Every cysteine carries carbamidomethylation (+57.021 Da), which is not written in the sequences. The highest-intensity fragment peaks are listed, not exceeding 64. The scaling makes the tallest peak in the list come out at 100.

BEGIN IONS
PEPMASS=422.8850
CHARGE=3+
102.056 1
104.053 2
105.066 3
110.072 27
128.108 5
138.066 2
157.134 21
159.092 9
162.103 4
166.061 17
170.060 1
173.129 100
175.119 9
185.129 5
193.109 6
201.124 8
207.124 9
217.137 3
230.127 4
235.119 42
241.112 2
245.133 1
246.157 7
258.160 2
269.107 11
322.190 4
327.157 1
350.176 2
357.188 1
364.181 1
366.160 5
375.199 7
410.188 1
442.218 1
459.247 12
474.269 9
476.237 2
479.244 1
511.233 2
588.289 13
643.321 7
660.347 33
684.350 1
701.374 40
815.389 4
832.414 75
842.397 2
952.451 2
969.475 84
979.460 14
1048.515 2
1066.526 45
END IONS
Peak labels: {"175.119": "y1", "322.190": "y2", "459.247": "y3", "230.127": "y3++", "588.289": "y4", "701.374": "y5", "832.414": "y6", "969.475": "y7", "1066.526": "y8", "201.124": "b2", "442.218": "y3-NH3", "684.350": "y5-NH3", "815.389": "y6-NH3", "952.451": "y7-NH3", "476.237": "y7-H2O++", "1048.515": "y8-H2O", "173.129": "a2", "207.124": "int. PH-CO", "217.137": "int. ML-CO", "235.119": "int. PH", "241.112": "int. HM-CO", "245.133": "int. ML", "269.107": "int. HM", "366.160": "int. PHM", "479.244": "int. IPHM", "511.233": "int. HMLE", "102.056": "imm. E", "104.053": "imm. M", "110.072": "imm. H"}
Likeliest peptide: SIPHMLEHFR
Estimated confidence: 0.99
Also possible: none found
Modifications: none
Elemental formula: C57H87N17O14S
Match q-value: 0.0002
Observed mass: 1265.633 Da
Residues the ladder does not order: S1-I2

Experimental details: Biological source: Enterobacter cloacae. Recorded for this sample: strain: ATCC 23355; material: cell lysate; extract: streptavidin enrichment of click-labelled proteins. The protease used was trypsin. The instrument in this experiment was Q Exactive Plus. Charge deconvolution was applied to those fragments whose charge was readable.